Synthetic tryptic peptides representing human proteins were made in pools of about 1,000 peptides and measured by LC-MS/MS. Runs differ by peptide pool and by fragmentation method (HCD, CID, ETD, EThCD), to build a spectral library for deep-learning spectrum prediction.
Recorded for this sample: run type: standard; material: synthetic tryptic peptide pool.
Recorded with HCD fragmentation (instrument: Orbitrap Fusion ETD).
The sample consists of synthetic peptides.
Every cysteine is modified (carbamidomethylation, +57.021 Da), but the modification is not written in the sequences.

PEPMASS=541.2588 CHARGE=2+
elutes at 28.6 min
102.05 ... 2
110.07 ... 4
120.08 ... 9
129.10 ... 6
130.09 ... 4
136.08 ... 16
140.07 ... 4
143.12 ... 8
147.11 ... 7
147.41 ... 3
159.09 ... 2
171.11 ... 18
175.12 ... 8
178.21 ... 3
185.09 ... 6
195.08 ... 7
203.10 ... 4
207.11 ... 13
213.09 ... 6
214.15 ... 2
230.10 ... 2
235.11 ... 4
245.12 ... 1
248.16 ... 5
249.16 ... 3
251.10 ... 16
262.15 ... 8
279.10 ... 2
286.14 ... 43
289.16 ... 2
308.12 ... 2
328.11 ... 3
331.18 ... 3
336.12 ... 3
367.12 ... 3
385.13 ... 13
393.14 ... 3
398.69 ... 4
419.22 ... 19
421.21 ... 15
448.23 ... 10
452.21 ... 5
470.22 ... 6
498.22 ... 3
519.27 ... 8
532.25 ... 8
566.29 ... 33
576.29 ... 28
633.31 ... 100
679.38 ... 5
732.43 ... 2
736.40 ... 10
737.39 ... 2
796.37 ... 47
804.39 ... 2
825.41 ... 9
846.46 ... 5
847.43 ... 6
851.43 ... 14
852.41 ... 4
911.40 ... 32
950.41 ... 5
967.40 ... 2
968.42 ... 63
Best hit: LGDYGGAWSR [very strong]
Formula: C48H68N14O15
Share of listed intensity explained: 62%
Bonds covered: 9 of 9
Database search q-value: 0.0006
Fragment assignments:
175.12 y1
262.15 y2
448.23 y3
519.27 y4
576.29 y5
633.31 y6
796.37 y7
398.69 y7 2+
911.40 y8
968.42 y9
171.11 b2
286.14 b3
245.12 y2-NH3
950.41 y9-H2O
143.12 a2
532.25 precursor-H2O 2+
251.10 internal-DY-CO
279.10 internal-DY
336.12 internal-GDY
393.14 internal-GDYG
136.08 imm(Y)
159.09 imm(W)